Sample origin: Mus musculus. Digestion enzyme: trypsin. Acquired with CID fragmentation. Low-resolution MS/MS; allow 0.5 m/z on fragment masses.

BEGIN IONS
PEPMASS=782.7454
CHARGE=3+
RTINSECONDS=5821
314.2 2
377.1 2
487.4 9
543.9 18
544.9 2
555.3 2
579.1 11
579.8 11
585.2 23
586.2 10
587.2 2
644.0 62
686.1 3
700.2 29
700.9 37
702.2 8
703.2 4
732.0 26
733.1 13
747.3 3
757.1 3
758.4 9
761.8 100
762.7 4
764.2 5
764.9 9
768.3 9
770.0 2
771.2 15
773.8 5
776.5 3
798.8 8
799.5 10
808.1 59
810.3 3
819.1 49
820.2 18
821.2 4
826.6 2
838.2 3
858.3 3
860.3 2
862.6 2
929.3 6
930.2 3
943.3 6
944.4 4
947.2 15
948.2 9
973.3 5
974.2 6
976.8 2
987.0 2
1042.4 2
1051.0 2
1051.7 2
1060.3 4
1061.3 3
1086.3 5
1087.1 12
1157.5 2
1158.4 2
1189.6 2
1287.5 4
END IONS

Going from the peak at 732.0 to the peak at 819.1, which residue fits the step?
For a gap of 87.1, the match is serine (S), with residue mass 87.0.

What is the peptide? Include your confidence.
(tmt)-ELIPQYLAELQSPEEMAR - firm

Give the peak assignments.
ion	m/z
y3	377.1
b6²⁺	487.4
b7²⁺	543.9
b3	585.2
b3 isotope	586.2
b9²⁺	644.0
b10²⁺	700.2
y6	732.0
y6 isotope	733.1
b11²⁺	764.2
b12-H2O²⁺	798.8
b12²⁺	808.1
b5	810.3
y7	819.1
y7 isotope	820.2
y8	947.2
y8 isotope	948.2
b6	973.3
b16²⁺	1051.0
y9	1060.3
y9 isotope	1061.3
b8	1157.5

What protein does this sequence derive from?
Tubulin-specific chaperone D (Tbcd, Q8BYA0), residues 757 to 774.

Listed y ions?
y3, y6, y7, y8 and y9.